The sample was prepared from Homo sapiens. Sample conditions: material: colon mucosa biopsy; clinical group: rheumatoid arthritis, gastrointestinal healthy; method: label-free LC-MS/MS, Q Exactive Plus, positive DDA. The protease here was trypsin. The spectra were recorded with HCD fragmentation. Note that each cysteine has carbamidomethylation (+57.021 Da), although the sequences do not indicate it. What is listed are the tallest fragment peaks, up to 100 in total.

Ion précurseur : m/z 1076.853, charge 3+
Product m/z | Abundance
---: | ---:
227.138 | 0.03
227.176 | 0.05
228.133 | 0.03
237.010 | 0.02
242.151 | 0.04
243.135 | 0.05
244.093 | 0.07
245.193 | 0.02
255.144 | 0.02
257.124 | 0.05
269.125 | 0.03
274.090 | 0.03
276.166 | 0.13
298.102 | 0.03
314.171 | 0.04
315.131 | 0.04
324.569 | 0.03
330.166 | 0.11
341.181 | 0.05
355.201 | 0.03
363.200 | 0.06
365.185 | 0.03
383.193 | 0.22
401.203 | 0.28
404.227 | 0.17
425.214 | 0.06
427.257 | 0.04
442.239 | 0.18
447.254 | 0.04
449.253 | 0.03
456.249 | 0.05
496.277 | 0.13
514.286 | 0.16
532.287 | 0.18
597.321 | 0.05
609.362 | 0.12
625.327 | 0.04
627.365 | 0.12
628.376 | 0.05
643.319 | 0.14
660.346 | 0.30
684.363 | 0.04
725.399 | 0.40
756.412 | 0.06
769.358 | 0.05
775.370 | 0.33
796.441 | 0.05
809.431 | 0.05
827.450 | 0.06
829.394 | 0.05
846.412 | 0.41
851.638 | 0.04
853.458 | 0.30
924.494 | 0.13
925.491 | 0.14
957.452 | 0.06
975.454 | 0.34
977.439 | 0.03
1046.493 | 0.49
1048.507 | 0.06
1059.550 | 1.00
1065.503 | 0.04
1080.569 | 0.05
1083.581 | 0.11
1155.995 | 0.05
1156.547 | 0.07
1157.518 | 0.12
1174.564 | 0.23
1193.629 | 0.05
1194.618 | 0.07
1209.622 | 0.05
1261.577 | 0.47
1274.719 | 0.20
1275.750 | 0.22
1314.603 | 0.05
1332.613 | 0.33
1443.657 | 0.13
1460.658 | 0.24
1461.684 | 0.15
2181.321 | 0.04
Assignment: SIEALLEAGQAR[+0.9840]DAQDVQASQAEADQQQTR
How sure: 98%
Lower-ranked matches: none found
Chemical formula: C130H214N42O54
Bonds covered: 19 of 29
Source protein: Ribosome-binding protein 1 (RRBP1, Q9P2E9)
Protein positions: 959-988
Observed mass: 3227.537 Da
Peak identities:
y2 +TR	276.166
y3 +Q	404.227
y4 +Q	532.287
y5 +Q	660.346
y6 +D	775.370
y7 +A	846.412
y8 +E	975.454
y9 +A	1046.493
y10 +Q	1174.564
y11 +S	1261.577
y12 +A	1332.613
y13 +Q	1460.658
b3 +SIE	330.166
b4 +A	401.203
b5 +L	514.286
b6 +L	627.365
b7 +E	756.412
b8 +A	827.450
b11 +GQA	1083.581
y5-NH3	643.319
y7-NH3	829.394
y8-H2O	957.452
y10-H2O	1156.547
y10-NH3	1157.518
y12-H2O	1314.603
y13-NH3	1443.657
b4-H2O	383.193
b5-H2O	496.277
b6-H2O	609.362
b8-H2O	809.431
int(LL)	227.176
int(VQ)	228.133
int(IE)	243.135
int(QD)	244.093
int(QQ)	257.124
int(IEA)	314.171
int(DAQ)	315.131
int(IEAL)	427.257